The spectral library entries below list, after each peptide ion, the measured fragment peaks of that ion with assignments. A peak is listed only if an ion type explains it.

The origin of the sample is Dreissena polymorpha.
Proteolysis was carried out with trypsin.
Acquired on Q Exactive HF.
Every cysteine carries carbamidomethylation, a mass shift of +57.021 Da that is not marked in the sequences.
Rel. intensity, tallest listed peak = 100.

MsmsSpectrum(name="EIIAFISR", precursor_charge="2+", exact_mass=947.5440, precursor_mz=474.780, peak_list=[(86.097,100,"imm. L/I"),(120.081,40,"imm. F"),(175.118,8,"y1"),(215.138,54,"a2"),(243.134,16,"b2"),(262.150,6,"y2"),(338.205,18,"b3-H2O"),(375.236,11,"y3"),(522.303,37,"y4"),(593.341,71,"y5"),(706.421,39,"y6")])
Est. probability: 99%

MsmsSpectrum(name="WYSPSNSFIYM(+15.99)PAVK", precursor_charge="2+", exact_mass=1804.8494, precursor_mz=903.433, peak_list=[(136.076,13,"imm. Y"),(147.112,13,"y1"),(157.098,21,"int(SP-CO)"),(159.092,45,"imm. W"),(169.097,14,"int(PA)"),(185.092,20,"int(SP)"),(246.181,14,"y2"),(268.166,13,"int(PAV)"),(299.136,13,"int(PSN)"),(322.155,100,"a2"),(350.150,36,"b2"),(386.169,15,"int(SPSN)"),(414.271,93,"y4"),(437.183,27,"b3"),(497.308,17,"y5-CH4SO"),(561.305,19,"y5"),(660.370,25,"y6-CH4SO"),(724.369,41,"y6"),(773.456,18,"y7-CH4SO"),(837.456,25,"y7"),(920.521,17,"y8-CH4SO"),(984.520,17,"y8"),(1007.557,17,"y9-CH4SO"),(1071.548,17,"y9"),(1208.631,13,"y11-CH4SO"),(1272.635,12,"y11"),(1305.687,33,"y12-CH4SO"),(1369.689,21,"y12"),(1392.719,19,"y13-CH4SO"),(1456.700,14,"y13")])
Est. probability: 99%

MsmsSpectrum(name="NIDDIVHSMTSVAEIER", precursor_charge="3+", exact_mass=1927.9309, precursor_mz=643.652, peak_list=[(175.119,22,"y1"),(200.139,100,"a2"),(201.125,8,"int(ID-CO)"),(225.098,12,"int(HS)"),(228.134,13,"b2"),(229.118,5,"int(ID)"),(231.061,4,"int(DD)"),(237.135,10,"int(VH)"),(287.134,2,"y2-NH3"),(304.161,3,"y2"),(344.145,19,"int(IDD)"),(417.247,15,"y3"),(546.292,11,"y4"),(617.326,37,"y5"),(621.300,14,"y11-H2O^2"),(630.307,18,"y11^2"),(716.398,9,"y6"),(803.429,17,"y7"),(851.408,6,"y15^2"),(904.473,25,"y8"),(1035.515,24,"y9"),(1104.545,6,"y10-H2O"),(1122.546,58,"y10"),(1241.593,3,"y11-H2O"),(1242.606,3,"y11-H2O+i"),(1259.600,28,"y11")])
Est. probability: 99%